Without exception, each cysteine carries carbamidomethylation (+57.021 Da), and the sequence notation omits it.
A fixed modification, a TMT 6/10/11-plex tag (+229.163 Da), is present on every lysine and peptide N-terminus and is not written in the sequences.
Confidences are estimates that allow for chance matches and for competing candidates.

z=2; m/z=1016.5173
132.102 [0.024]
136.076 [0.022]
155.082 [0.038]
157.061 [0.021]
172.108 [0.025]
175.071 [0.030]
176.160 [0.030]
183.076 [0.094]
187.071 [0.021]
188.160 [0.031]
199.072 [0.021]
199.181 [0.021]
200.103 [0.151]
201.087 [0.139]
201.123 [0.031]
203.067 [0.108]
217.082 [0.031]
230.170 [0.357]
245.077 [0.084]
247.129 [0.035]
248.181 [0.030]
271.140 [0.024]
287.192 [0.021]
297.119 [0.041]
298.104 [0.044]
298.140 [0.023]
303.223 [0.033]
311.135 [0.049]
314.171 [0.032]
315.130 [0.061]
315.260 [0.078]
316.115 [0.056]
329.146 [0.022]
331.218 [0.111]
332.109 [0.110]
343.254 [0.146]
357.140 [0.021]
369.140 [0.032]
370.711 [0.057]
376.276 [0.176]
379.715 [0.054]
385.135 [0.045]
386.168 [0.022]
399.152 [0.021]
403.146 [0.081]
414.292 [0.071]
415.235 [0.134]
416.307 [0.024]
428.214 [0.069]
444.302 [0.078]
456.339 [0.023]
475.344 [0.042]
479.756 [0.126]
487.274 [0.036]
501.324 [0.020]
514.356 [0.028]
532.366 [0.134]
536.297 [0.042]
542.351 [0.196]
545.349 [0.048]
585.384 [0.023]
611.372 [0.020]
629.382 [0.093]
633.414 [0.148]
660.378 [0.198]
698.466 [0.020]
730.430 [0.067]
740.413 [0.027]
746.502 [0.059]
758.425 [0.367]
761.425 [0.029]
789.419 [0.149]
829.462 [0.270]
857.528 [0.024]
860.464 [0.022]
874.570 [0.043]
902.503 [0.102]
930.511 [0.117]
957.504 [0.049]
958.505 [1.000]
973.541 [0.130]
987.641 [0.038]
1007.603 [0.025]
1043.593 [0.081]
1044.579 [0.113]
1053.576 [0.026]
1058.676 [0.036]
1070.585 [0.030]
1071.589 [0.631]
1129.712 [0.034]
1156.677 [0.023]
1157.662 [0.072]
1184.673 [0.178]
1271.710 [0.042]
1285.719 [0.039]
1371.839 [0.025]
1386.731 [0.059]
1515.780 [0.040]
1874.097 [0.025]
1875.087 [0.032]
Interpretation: IAQSEAELISDEAQADL, 99%
Chemical formula: C83[13C]4H143N20[15N]O34 | Calculated monoisotopic mass: 2031.0211 Da | Mass error: -0.5 ppm | Matched intensity: 64% | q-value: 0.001 | Source protein: Unconventional myosin-VI (MYO6, Q9UM54) | Observed mass: 2031.020 Da | Termini: one end was not made by the enzyme | Residues the ladder does not order: A13-A15
Ion assignments: {"958.505": "b7", "1071.589": "b8", "758.425": "b5", "230.170": "whole tag", "829.462": "b6", "542.351": "b3", "1184.673": "b9", "200.103": "int. AQ", "343.254": "b1", "201.087": "int. EA", "930.511": "a7", "332.109": "int. SDE", "203.067": "int. SD", "183.076": "int. EA-18", "629.382": "b4", "245.077": "int. DE", "1043.593": "a8", "403.146": "int. SDEA", "315.260": "a1", "414.292": "b2", "428.214": "y4-18", "730.430": "a5", "315.130": "int. QAD", "1386.731": "b11", "316.115": "int. DEA", "311.135": "int. EAQ-18", "298.104": "int. DEA-18", "1271.710": "b10", "1515.780": "b12", "247.129": "y2", "314.171": "int. AEL", "217.082": "int. SE", "201.123": "int. IS", "175.071": "int. SD-28", "514.356": "a3", "740.413": "b5-18", "1053.576": "b8-18", "172.108": "int. AQ-28", "271.140": "int. AQA", "132.102": "y1", "1156.677": "a9", "386.168": "int. AQAD", "329.146": "int. EAQ", "187.071": "int. AD", "199.072": "int. SE-18", "611.372": "b4-18"}

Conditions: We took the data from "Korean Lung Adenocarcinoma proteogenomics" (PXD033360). The material is from Homo sapiens. Sample conditions: material: lung tissue; clinical group: never-smoker lung adenocarcinoma without EGFR or ALK alteration; extract: tryptic peptides, high-pH reversed-phase fraction, global proteome; fraction: 5. The digest was prepared with trypsin. Note that the data were acquired on Q Exactive with HCD fragmentation.